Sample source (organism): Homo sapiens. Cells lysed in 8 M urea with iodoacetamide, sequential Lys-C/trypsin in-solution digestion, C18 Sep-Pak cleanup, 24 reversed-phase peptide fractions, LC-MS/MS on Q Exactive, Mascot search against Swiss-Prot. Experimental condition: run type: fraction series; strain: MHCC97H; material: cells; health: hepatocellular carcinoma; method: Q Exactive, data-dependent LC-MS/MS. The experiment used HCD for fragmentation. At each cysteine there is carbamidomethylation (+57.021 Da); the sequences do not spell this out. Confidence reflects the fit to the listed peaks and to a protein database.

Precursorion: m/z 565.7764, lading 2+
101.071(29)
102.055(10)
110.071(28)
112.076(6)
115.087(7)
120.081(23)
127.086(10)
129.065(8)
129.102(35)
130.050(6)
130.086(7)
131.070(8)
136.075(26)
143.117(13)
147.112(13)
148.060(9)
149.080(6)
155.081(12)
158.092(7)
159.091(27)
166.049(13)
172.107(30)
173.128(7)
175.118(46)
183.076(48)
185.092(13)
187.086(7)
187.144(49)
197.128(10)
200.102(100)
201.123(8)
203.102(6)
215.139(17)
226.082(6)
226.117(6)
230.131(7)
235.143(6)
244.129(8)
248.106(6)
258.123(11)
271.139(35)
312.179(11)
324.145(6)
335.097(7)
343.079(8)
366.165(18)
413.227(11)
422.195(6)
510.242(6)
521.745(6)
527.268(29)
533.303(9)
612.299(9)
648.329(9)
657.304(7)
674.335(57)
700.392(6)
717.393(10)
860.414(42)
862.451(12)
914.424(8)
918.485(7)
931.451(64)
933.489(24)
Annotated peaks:
- 101.071: Q immonium
- 110.071: H immonium
- 120.081: F immonium
- 158.092: y1-NH3
- 159.091: W immonium
- 172.107: a2
- 175.118: y1
- 183.076: b2-NH3
- 200.102: b2
- 230.131: internal-AW-CO
- 258.123: internal-AW
- 271.139: b3
- 312.179: y2
- 413.227: y3
- 422.195: y6-NH3^2
- 510.242: y4-NH3
- 521.745: y8-NH3^2
- 527.268: y4
- 657.304: y5-NH3
- 674.335: y5
- 860.414: y6
- 914.424: y7-NH3
- 931.451: y7
Candidates, best first:
#1 AQAWFNTHR: 0.99
Monoisotopic mass: 1129.5417 Da; Mass error: -3.1 ppm; Matched intensity: 58%; Bonds covered: 7 of 8; Neutral mass: 1129.538 Da